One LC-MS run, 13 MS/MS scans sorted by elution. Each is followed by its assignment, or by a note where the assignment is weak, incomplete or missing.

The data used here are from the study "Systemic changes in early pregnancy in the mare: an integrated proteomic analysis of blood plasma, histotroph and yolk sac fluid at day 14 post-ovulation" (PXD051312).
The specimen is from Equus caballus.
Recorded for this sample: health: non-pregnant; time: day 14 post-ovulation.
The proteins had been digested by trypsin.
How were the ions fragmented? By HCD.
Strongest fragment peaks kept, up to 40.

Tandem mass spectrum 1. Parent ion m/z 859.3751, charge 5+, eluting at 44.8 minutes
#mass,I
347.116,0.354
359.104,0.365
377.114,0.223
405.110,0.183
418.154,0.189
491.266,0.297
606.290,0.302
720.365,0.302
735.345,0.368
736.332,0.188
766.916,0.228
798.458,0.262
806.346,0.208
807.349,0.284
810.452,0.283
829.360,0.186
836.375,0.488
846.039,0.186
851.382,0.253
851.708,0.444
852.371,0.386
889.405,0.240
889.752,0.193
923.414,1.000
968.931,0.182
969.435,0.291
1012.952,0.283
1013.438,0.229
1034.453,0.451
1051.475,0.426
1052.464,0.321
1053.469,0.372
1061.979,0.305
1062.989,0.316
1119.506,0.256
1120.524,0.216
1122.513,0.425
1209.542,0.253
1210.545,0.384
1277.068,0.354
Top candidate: WC[Carbamidomethyl]AIGHHEKVKC[Carbamidomethyl]DEWSVNSGGN[Deamidated]IEC[Carbamidomethyl]ESAQSTEDC[Carbamidomethyl]IAK - 0.40; alternatively WC[Carbamidomethyl]AIGHHEKVKC[Carbamidomethyl]DEWSVNSGGNIEC[Carbamidomethyl]ESAQSTEDC[Carbamidomethyl]IAK with an M+1 precursor - 0.30; alternatively WC[Carbamidomethyl]AIGHHEKVKC[Carbamidomethyl]DEWSVN[Deamidated]SGGNIEC[Carbamidomethyl]ESAQSTEDC[Carbamidomethyl]IAK - 0.20
Deamidation and a 13C precursor both add about 1 Da.
Annotation (first sequence): 491.266: y4 | 606.290: y5 +D | 735.345: y6 +E | 836.375: y7 +T | 923.414: y8 +S | 1051.475: y9 +Q | 1122.513: y10 +A | 1209.542: y11 +S | 347.116: b2 +WC[Carbamidomethyl] | 418.154: b3 +A | 1119.506: b9 | 968.931: b15++ | 1061.979: b17++ +SV | 1277.068: b22++ | 851.708: b22+++ | 889.405: b23+++ +I | 1034.453: y9-NH3 | 1053.469: b17-NH3++ | 1210.545: b21-H2O++ | 359.104: int(C[Carbamidomethyl]ES-H2O) | 377.114: int(C[Carbamidomethyl]ES) | 405.110: int(C[Carbamidomethyl]DE) | 969.435: b15++ M+1

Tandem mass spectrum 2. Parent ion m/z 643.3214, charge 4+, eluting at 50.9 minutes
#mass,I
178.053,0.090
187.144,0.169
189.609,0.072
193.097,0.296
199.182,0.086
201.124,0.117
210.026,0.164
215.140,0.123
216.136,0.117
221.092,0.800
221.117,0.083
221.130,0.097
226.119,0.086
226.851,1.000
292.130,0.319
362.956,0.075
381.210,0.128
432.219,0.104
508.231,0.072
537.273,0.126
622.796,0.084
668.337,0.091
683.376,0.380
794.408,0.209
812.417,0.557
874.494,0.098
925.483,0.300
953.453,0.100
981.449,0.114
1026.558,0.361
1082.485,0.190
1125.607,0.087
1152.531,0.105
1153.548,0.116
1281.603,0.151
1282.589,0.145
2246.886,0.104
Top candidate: YGAATFTRTGMSAEVTIESSKFSK with an M+1 precursor - 0.90
Formula: C112H177N29O38S
Calculated mass: 2568.2530 Da
Matched intensity: 55%
Organism: Equus caballus
Annotation: 381.210: y3 +FSK | 683.376: y6 +SSK | 812.417: y7 +E | 925.483: y8 +I | 1026.558: y9 +T | 1125.607: y10 +V | 221.092: b2 +YG | 292.130: b3 +A | 622.796: b12++ | 216.136: y2-H2O | 794.408: y7-H2O | 193.097: a2 | 187.144: int(TI-CO) | 201.124: int(VT) | 215.140: int(TI)

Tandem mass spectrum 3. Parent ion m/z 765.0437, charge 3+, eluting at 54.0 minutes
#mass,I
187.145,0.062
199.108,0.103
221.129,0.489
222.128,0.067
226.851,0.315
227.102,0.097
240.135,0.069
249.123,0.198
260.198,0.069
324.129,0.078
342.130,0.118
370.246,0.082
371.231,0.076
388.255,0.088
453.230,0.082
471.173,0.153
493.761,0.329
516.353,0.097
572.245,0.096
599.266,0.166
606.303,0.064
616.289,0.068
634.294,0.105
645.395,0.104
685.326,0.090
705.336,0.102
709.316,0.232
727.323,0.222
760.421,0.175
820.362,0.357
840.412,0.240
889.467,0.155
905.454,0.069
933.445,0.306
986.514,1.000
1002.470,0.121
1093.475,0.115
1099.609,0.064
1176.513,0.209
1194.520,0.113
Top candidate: TFTFHADIC[Carbamidomethyl]TLPEDEKQIK - 0.99
Formula: C102H157N25O33S
Calculated mass: 2292.1096 Da
Matched intensity: 80%
Organism: Equus caballus
Cleavage: one end was not made by the enzyme
Annotation: 260.198: y2 +IK | 388.255: y3 +Q | 516.353: y4 +K | 645.395: y5 +E | 760.421: y6 +D | 889.467: y7 +E | 986.514: y8 +P | 493.761: y8++ | 1099.609: y9 +L | 249.123: b2 +TF | 634.294: b5 +TFH | 705.336: b6 +A | 820.362: b7 +D | 933.445: b8 +I | 1093.475: b9 +C[Carbamidomethyl] | 1194.520: b10 +T | 370.246: y3-H2O | 371.231: y3-NH3 | 616.289: b5-H2O | 1176.513: b10-H2O | 221.129: a2 | 606.303: a5 | 905.454: a8 | 199.108: int(PE-CO) | 227.102: int(PE) | 324.129: int(HAD) | 342.130: int(PED) | 471.173: int(PEDE) | 599.266: int(PEDEK) | 727.323: int(PEDEKQ)

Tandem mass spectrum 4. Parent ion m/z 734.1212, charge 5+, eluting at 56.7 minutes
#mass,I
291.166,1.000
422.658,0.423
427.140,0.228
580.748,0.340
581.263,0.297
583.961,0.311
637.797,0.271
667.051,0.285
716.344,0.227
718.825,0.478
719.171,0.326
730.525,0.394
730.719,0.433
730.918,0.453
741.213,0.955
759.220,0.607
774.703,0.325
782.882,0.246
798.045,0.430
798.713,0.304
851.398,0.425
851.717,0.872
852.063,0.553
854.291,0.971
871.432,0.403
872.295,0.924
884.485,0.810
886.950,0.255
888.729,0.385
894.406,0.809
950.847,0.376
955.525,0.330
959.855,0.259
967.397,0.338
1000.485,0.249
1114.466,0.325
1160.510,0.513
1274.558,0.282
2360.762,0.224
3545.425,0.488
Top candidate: EC[Carbamidomethyl]C[Carbamidomethyl]HGDLLEC[Carbamidomethyl]ADDRADLAKYIC[Carbamidomethyl]EHQDSISGK with an M+1 precursor - 0.90
Formula: C148H233N45O56S4
Calculated mass: 3664.5651 Da
Matched intensity: 58%
Organism: Equus caballus
Annotation: 291.166: y3 +SGK | 871.432: y8 | 1000.485: y9 +E | 1160.510: y10 +C[Carbamidomethyl] | 580.748: y10++ | 718.825: y12++ +YI | 782.882: y13++ +K | 798.045: y21+++ | 851.398: y22+++ +C[Carbamidomethyl] | 894.406: y23+++ +E | 759.220: b6 | 872.295: b7 +L | 716.344: y7-H2O | 741.213: b6-H2O | 854.291: b7-H2O | 950.847: b16-NH3++ | 730.525: precursor-NH3^5 | 427.140: int(C[Carbamidomethyl]EH) | 730.719: precursor-NH3^5 M+1 | 730.918: precursor-NH3^5 M+2

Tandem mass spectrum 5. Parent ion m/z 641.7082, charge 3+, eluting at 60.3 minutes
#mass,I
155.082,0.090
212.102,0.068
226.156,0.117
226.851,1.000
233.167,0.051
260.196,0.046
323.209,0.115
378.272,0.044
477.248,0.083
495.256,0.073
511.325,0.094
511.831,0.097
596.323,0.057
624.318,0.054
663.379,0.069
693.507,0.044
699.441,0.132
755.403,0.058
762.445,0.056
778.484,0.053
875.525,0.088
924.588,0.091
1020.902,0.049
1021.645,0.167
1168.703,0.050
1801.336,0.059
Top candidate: PGGPSVFIFPPKPKDVLK - 0.90
Formula: C94H147N21O22
Calculated mass: 1922.1030 Da
Matched intensity: 44%
Organism: Equus caballus
Cleavage: one end was not made by the enzyme
Annotation: 260.196: y2 +LK | 699.441: y6 | 924.588: y8 +PK | 1021.645: y9 +P | 511.325: y9++ | 1168.703: y10 +F | 155.082: b2 +PG | 212.102: b3 +G | 495.256: b6 +PSV | 755.403: b8 +FI | 477.248: b6-H2O | 624.318: b7-H2O | 323.209: int(PPK) | 663.379: int(PPKPKD) | 511.831: y9++ M+1

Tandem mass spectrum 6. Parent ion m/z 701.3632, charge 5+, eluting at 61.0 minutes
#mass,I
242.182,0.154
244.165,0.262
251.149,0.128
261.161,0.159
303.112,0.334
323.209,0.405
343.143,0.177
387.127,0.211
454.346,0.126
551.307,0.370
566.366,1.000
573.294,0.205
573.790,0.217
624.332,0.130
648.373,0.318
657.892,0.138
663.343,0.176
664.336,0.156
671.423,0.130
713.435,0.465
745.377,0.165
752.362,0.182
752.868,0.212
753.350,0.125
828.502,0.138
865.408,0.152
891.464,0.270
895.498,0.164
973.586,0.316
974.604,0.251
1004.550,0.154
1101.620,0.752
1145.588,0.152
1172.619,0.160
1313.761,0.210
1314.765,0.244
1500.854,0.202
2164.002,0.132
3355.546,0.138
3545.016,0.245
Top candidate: KIVIKEC[Carbamidomethyl]GGC[Carbamidomethyl]PTC[Carbamidomethyl]PEC[Carbamidomethyl]LSVGPSVFIFPPKPK with an M+1 precursor - 0.90
Formula: C157H253N39O43S4
Calculated mass: 3500.7692 Da
Matched intensity: 45%
Annotation: 244.165: y2 +PK | 566.366: y5 +PPK | 713.435: y6 +F | 973.586: y8 +FI | 1313.761: y12 | 1145.588: b10 | 573.294: b10++ | 752.362: b13++ +PTC[Carbamidomethyl] | 865.408: b15++ +PE | 648.373: y12-H2O++ | 663.343: b12-H2O++ | 323.209: int(PPK) | 752.868: b13++ M+1 | 1314.765: y12 M+1

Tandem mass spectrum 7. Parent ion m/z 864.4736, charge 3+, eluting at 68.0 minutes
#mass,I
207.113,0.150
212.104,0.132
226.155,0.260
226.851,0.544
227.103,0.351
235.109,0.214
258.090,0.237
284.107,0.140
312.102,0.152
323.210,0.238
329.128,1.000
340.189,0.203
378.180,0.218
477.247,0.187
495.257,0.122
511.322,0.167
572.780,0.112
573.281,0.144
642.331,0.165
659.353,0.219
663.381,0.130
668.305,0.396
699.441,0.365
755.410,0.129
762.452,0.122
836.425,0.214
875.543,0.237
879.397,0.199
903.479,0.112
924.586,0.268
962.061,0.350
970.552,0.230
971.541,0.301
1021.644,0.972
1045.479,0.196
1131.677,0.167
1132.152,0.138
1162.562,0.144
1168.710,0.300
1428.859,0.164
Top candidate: C[Carbamidomethyl]PAPELPGGPSVFIFPPKPKDVLK with an M+1 precursor - 0.90
Formula: C123H192N28O31S
Calculated mass: 2589.4029 Da
Matched intensity: 61%
Organism: Equus caballus
Annotation: 699.441: y6 | 924.586: y8 +PK | 1021.644: y9 +P | 511.322: y9++ | 1168.710: y10 +F | 1428.859: y12 +FI | 962.061: y18++ | 258.090: b2 +C[Carbamidomethyl]P | 329.128: b3 +A | 668.305: b6 +PEL | 879.397: b9 +PGG | 1162.562: b12 +PSV | 1045.479: b11-H2O | 212.104: int(PGG) | 226.155: int(PK) | 227.103: int(PE) | 323.210: int(PPK) | 340.189: int(PEL) | 495.257: int(PGGPSV) | 663.381: int(PPKPKD)

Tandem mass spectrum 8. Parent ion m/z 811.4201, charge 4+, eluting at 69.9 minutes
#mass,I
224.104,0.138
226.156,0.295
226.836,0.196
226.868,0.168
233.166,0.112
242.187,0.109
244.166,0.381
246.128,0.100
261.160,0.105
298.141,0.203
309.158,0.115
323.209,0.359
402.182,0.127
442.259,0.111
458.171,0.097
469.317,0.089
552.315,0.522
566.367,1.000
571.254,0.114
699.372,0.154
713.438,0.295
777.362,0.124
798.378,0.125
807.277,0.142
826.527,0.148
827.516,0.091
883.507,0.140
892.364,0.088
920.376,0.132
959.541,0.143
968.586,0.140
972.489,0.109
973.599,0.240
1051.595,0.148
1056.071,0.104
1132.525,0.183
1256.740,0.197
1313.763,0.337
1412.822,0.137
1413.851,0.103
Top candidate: KIVIKEC[Carbamidomethyl]N[Deamidated]GC[Carbamidomethyl]PAEC[Carbamidomethyl]LGVGPSVFIFPPKPK - 0.85
Formula: C147H236N36O40S3
Calculated mass: 3241.6702 Da
Matched intensity: 53%
Organism: Equus caballus
Annotation: 244.166: y2 +PK | 469.317: y4 +PK | 566.367: y5 +P | 713.438: y6 +F | 826.527: y7 +I | 973.599: y8 +F | 1256.740: y11 +PSV | 1313.763: y12 +G | 1412.822: y13 +V | 242.187: b2 +KI | 226.156: y2-H2O | 298.141: int(PAE) | 323.209: int(PPK) | 458.171: int(C[Carbamidomethyl]PAE) | 571.254: int(PAEC[Carbamidomethyl]L)

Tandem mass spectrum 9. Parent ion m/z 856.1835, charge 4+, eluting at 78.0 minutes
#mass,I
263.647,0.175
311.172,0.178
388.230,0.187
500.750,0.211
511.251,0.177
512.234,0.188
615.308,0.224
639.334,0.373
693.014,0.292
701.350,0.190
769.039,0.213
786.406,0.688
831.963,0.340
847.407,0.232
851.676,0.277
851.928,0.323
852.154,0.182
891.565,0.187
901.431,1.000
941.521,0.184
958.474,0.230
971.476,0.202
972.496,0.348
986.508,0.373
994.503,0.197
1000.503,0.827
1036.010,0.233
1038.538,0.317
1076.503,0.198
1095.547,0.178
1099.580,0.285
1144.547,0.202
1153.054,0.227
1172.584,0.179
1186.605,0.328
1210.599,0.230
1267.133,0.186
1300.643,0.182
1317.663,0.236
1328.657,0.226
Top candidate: QTVEAMKTILDDLRTEDQFSVVDFNHNVR with an M+1 precursor - 0.85; alternatively QTVEAMKTILDDLRTEDQ[Deamidated]FSVVDFNHNVR - 0.05
Deamidation and a 13C precursor both add about 1 Da.
Formula: C147H234N42O50S
Calculated mass: 3419.6780 Da
Matched intensity: 55%
Organism: Equus caballus
Annotation (first sequence): 388.230: y3 +NVR | 639.334: y5 +NH | 786.406: y6 +F | 901.431: y7 +D | 1000.503: y8 +V | 500.750: y8++ | 1099.580: y9 +V | 1186.605: y10 +S | 1144.547: y19-H2O++ | 311.172: b3-H2O | 511.251: b5-H2O | 512.234: b5-NH3 | 1328.657: b12-NH3 | 971.476: b17-H2O++ | 1036.010: b18-NH3++ | 1153.054: b20-NH3++ | 851.676: precursor-NH3++++ | 851.928: precursor-NH3++++ M+1

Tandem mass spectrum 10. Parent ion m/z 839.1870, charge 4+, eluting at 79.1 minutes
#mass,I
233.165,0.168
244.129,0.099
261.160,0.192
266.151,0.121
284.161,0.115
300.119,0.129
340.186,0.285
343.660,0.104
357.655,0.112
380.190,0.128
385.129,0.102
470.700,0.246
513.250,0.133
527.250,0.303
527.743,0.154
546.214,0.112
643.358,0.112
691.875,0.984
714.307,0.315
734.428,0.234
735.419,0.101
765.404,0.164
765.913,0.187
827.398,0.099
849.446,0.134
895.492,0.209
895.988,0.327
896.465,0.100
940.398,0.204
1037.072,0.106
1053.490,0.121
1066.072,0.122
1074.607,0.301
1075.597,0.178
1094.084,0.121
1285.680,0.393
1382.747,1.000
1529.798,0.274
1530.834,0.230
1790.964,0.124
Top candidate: C[Carbamidomethyl]PKC[Carbamidomethyl]PAPELLGGPSVFIFPPNPKDTLMITR with an M+1 precursor - 0.90
Formula: C152H242N38O41S3
Calculated mass: 3351.7182 Da
Matched intensity: 78%
Annotation: 734.428: y6 | 849.446: y7 +D | 1074.607: y9 +PK | 1285.680: y11 +PN | 643.358: y11++ | 1382.747: y12 +P | 691.875: y12++ | 1529.798: y13 +F | 765.404: y13++ | 895.492: y15++ +FI | 1037.072: y18++ +PSV | 1094.084: y20++ +GG | 546.214: b4 | 714.307: b6 +PA | 357.655: b6++ | 940.398: b8 +PE | 470.700: b8++ | 1053.490: b9 +L | 527.250: b9++ | 233.165: int(FI-CO) | 244.129: int(KD) | 261.160: int(FI) | 266.151: int(PAP) | 284.161: int(PSV) | 340.186: int(PEL) | 895.988: y15++ M+1

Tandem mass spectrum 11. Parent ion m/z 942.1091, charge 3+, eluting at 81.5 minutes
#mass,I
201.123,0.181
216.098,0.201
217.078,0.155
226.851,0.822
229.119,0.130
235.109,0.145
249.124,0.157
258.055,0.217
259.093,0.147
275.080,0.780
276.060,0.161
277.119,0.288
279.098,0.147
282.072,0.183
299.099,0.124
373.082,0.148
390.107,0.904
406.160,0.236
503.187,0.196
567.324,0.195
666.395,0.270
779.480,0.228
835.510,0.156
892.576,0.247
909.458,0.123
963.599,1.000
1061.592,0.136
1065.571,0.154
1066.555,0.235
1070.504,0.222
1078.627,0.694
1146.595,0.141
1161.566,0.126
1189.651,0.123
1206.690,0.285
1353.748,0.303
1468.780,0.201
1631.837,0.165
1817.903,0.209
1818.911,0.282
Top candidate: NC[Carbamidomethyl]DLFEEVGEYDFQN[Deamidated]ALIVRYTK - 0.99
Formula: C126H186N30O42S
Calculated mass: 2823.3062 Da
Matched intensity: 73%
Organism: Equus caballus
Annotation: 567.324: y4 | 666.395: y5 +V | 779.480: y6 +I | 963.599: y8 +AL | 1078.627: y9 +N[Deamidated] | 1206.690: y10 +Q | 1353.748: y11 +F | 1468.780: y12 +D | 1631.837: y13 +Y | 1817.903: y15 +GE | 909.458: y15++ | 1161.566: y19++ | 275.080: b2 +NC[Carbamidomethyl] | 390.107: b3 +D | 503.187: b4 +L | 1061.592: y9-NH3 | 1189.651: y10-NH3 | 258.055: b2-NH3 | 373.082: b3-NH3 | 201.123: int(DL-CO) | 229.119: int(DL) | 249.124: int(FE-CO) | 259.093: int(EE) | 277.119: int(FE) | 279.098: int(YD) | 406.160: int(FEE) | 1818.911: y15 M+1

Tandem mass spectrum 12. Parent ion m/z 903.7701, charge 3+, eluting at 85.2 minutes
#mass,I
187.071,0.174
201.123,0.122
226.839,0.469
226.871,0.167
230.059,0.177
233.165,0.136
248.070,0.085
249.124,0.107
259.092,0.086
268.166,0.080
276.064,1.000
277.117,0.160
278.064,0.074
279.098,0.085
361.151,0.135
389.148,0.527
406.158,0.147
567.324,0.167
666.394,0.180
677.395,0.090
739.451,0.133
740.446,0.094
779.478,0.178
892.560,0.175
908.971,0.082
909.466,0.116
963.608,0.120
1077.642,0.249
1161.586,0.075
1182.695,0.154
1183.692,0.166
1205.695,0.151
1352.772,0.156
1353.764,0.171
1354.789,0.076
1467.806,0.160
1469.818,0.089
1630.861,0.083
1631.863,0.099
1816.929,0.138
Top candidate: C[Carbamidomethyl]DLFEEVGEYDFQNALIVRYTK - 0.99
Formula: C122H181N29O39S
Calculated mass: 2708.2792 Da
Matched intensity: 67%
Organism: Equus caballus
Cleavage: one end was not made by the enzyme
Annotation: 567.324: y4 | 666.394: y5 +V | 779.478: y6 +I | 892.560: y7 +L | 963.608: y8 +A | 1077.642: y9 +N | 1205.695: y10 +Q | 1352.772: y11 +F | 1467.806: y12 +D | 1630.861: y13 +Y | 1816.929: y15 +GE | 908.971: y15++ | 276.064: b2 +C[Carbamidomethyl]D | 389.148: b3 +L | 248.070: a2 | 361.151: a3 | 187.071: int(GE) | 249.124: int(FE-CO) | 259.092: int(EE) | 277.117: int(FE) | 279.098: int(YD) | 406.158: int(FEE) | 909.466: y15++ M+1 | 1631.863: y13 M+1

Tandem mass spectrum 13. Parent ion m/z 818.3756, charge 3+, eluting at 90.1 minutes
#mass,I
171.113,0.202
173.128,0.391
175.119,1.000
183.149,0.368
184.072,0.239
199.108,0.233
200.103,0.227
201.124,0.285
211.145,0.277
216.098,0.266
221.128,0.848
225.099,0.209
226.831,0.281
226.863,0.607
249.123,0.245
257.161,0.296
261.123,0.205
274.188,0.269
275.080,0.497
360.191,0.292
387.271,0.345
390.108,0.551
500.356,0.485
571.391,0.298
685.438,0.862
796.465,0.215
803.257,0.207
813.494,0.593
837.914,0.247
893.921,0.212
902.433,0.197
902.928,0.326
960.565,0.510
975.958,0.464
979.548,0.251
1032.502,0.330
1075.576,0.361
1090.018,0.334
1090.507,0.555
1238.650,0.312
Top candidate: NC[Carbamidomethyl]DLFEEVGEYDFQNALIVR with a sodium ion in place of a proton (+21.982 Da) (unlocalised) - 0.90
Organism: Equus caballus
Annotation: 175.119: y1 +R | 274.188: y2 +V | 387.271: y3 +I | 500.356: y4 +L | 571.391: y5 +A | 685.438: y6 +N | 813.494: y7 +Q | 960.565: y8 +F | 1075.576: y9 +D | 1238.650: y10 +Y | 837.914: y14++ | 902.433: y15++ +E | 975.958: y16++ +F | 1032.502: y17++ +L | 1090.018: y18++ +D | 275.080: b2 +NC[Carbamidomethyl] | 390.108: b3 +D | 257.161: y2-NH3 | 796.465: y7-NH3 | 893.921: y15-NH3++ | 902.928: y15++ M+1